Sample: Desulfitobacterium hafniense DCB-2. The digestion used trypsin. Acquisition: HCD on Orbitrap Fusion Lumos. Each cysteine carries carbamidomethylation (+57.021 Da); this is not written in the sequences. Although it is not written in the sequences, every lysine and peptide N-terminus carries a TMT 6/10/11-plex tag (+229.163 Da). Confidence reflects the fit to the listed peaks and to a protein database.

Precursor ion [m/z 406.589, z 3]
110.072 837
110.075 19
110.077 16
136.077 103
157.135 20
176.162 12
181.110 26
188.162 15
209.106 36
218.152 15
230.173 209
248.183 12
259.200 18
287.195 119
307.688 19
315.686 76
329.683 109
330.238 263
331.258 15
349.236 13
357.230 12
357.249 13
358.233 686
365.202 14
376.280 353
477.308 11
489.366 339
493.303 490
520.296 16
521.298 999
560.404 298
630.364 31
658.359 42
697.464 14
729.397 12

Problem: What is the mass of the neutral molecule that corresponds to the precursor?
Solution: 1216.745 Da, i.e. (m/z − 1.00728) × 3.

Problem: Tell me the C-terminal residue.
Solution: K, that is, lysine.

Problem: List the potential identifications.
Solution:
1. GAYHALK (0.99)

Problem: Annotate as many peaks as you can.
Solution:
- 521.298: b3
- 110.072: H immonium
- 358.233: b2
- 493.303: a3
- 376.280: y1
- 489.366: y2
- 560.404: y3
- 330.238: a2
- 230.173: cleaved tag
- 287.195: b1
- 329.683: b4 2+
- 136.077: Y immonium
- 658.359: b4
- 209.106: internal HA
- 630.364: a4
- 181.110: internal HA-CO
- 259.200: a1
- 697.464: y4
- 365.202: b5 2+
- 349.236: y4 2+
- 729.397: b5

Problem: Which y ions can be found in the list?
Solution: y1, y2, y3 and y4.

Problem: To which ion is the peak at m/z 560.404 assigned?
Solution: Ion y3 is the peak at m/z 560.404: the last 3 residues (ALK), charge 1+.

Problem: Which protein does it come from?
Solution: Copper-exporting P-type ATPase (Dhaf_3727, B8FRI3), residues 382 to 388.